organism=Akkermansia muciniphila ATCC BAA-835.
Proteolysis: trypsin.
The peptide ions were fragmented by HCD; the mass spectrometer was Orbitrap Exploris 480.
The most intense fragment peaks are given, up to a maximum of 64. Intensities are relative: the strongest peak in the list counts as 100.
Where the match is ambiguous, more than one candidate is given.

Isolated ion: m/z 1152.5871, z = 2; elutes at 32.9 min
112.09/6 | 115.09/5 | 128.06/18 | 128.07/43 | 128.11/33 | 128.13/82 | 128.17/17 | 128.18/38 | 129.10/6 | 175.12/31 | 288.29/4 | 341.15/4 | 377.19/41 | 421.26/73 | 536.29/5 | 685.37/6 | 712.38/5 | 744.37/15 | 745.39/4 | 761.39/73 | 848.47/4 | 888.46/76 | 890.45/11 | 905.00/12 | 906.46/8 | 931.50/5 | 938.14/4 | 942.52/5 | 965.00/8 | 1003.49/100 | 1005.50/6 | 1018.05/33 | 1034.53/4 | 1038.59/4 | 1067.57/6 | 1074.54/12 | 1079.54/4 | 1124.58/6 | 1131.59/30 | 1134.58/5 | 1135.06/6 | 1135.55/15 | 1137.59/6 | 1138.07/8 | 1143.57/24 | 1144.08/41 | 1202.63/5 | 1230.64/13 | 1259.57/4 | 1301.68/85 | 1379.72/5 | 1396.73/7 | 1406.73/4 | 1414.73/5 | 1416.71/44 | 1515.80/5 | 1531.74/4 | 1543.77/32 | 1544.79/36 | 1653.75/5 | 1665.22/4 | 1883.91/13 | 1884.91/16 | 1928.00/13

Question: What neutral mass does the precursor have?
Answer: 2303.160 Da, calculated as (m/z − 1.00728) × 2.

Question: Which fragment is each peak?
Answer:
112.09  imm R-NH3
175.12  y1
341.15  internal PAGD
377.19  b3
421.26  y3
536.29  y4
744.37  y7-NH3
761.39  y7
888.46  b8
890.45  y8
1003.49  b9
1074.54  y10
1143.57  parent-H2O 2+
1144.08  parent-NH3 2+
1230.64  y12
1301.68  y13
1396.73  b14-H2O
1414.73  b14
1416.71  y14
1531.74  y15
1543.77  b15
1544.79  b15 isotope
1883.91  b19
1884.91  b19 isotope
1928.00  y19

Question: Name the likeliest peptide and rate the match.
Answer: GYRPVSIDDAGVALEPAGDFVR (0.99)

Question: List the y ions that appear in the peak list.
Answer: y1, y3, y4, y7, y8, y10, y12, y13, y14, y15 and y19.

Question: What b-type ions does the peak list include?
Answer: b3, b8, b9, b14, b15 and b19.

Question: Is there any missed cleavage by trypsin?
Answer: Zero.